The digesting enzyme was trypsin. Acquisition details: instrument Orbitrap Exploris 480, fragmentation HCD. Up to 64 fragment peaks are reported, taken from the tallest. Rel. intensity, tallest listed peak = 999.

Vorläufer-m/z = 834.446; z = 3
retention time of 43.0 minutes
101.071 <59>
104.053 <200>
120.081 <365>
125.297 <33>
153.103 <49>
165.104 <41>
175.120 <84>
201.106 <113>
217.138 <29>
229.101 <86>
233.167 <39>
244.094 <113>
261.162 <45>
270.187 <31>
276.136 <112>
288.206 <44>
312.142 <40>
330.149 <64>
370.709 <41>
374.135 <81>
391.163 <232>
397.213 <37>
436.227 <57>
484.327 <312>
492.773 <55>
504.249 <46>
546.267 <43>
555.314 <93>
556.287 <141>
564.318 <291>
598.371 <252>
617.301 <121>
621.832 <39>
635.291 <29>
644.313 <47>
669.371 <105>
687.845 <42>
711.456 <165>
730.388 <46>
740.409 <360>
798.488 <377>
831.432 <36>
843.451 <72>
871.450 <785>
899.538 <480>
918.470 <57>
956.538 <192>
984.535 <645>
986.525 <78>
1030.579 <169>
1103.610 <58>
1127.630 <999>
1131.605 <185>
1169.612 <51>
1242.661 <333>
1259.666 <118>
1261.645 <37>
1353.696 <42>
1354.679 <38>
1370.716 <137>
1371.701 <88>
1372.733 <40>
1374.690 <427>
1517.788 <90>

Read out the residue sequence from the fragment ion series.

Converting the precursor at m/z 834.446 (3+) to neutral mass gives 2500.316 Da.

Starting from water plus a proton (19.018), the y series reads from the C-terminus:
y1 175.120: +156.102 = R
y2 288.206: +113.086 = L/I
y4 484.327: +196.121 = a gap that may be P + V (this step gives no order)
y5 598.371: +114.044 = N
y6 711.456: +113.085 = L/I
y7 798.488: +87.032 = S
y8 899.538: +101.050 = T
y9 1030.579: +131.041 = M
y10 1127.630: +97.051 = P
y11 1242.661: +115.031 = D
y12 1370.716: +128.055 = Q
y13 1517.788: +147.072 = F
Going from the last y ion to the whole peptide (MH+): 983.54 = a gap of unknown composition

Reading from the N-terminal end, the b series starts at a proton (1.007):
b ion 556.287: +555.280 = a gap of unknown composition
b ion 669.371: +113.084 = L/I
b ion 740.409: +71.038 = A
b ion 871.450: +131.041 = M
b ion 984.535: +113.085 = L/I
b ion 1131.605: +147.070 = F
b ion 1259.666: +128.061 = Q
b ion 1374.690: +115.024 = D

Partial sequence: (555.280 Da)LAMLFQDPMTSLN(196.121 Da)LR. Read L as L or I.

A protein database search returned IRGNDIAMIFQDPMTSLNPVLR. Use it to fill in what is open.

The gap of 555.280 is IRGND, calculated 555.277.
The gap of 196.121 is PV, calculated 196.121.
Calculated mass 2500.293 Da; observed 2500.316 Da.

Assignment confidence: 99%
Peak labels: 1127.630 is y10 | 871.450 is b8 | 984.535 is b9 | 899.538 is y8 | 1374.690 is b12 | 798.488 is y7 | 120.081 is imm. F | 740.409 is b7 | 1242.661 is y11 | 484.327 is y4 | 564.318 is y10++ | 598.371 is y5 | 391.163 is internal FQD | 104.053 is imm. M | 956.538 is a9 | 1131.605 is b10 | 1030.579 is y9 | 711.456 is y6 | 556.287 is b5 | 1370.716 is y12 | 1259.666 is b11 | 201.106 is internal PM-CO | 244.094 is internal QD | 276.136 is internal FQ | 669.371 is b6 | 555.314 is y10-H2O++ | 1517.788 is y13 | 229.101 is internal PM | 175.120 is y1 | 843.451 is a8 | 330.149 is internal PMT | 101.071 is imm. Q | 1103.610 is a10 | 436.227 is b8++ | 492.773 is b9++ | 644.313 is internal PMTSLN | 504.249 is internal IFQD | 261.162 is internal IF | 288.206 is y2 | 687.845 is b12++ | 1353.696 is y12-NH3 | 370.709 is b7++ | 312.142 is internal PMT-H2O | 621.832 is y11++ | 233.167 is internal IF-CO